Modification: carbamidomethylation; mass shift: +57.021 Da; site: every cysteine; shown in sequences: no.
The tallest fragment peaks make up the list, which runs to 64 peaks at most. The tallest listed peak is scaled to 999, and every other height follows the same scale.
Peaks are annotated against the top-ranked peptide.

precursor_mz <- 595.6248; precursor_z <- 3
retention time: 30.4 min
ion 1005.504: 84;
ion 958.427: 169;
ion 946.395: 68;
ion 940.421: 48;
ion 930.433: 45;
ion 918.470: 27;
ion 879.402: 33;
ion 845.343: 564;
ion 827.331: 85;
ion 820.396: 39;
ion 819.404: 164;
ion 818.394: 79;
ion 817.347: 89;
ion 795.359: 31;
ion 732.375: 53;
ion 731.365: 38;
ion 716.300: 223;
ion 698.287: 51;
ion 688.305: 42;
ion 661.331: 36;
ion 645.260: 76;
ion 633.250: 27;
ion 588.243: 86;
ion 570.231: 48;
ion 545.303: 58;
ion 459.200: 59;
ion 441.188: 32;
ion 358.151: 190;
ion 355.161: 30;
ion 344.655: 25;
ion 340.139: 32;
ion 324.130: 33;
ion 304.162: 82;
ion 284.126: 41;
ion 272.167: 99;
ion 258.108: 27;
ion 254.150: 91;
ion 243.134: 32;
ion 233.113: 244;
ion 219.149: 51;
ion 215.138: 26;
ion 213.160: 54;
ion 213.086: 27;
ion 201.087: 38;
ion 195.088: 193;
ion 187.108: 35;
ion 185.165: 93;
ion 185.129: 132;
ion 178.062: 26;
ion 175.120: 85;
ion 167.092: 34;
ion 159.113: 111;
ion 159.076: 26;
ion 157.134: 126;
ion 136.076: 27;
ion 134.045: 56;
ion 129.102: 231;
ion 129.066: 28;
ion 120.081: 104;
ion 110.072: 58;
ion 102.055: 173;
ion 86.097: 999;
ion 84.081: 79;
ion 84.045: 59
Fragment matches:
167.09 y3^2 +DAK
284.13 y5^2 +SM[Oxidation]
698.29 y6 +M
827.33 y7 +E
129.10 y1-H2O
84.05 immonium E-H2O
84.08 immonium K-NH3
86.10 immonium L/I
102.06 immonium E
Best match: TVLELDRMEMSM[Oxidation]DAK
Confidence in the match: tentative
Lower-ranked matches: TVLELDRMEM[Oxidation]SMDAK (speculative)

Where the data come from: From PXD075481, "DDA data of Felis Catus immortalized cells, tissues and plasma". In terms of species, the sample is from Felis catus. Digestion of the proteins employed trypsin. The peptide ions were fragmented by HCD; the mass spectrometer was Q Exactive HF.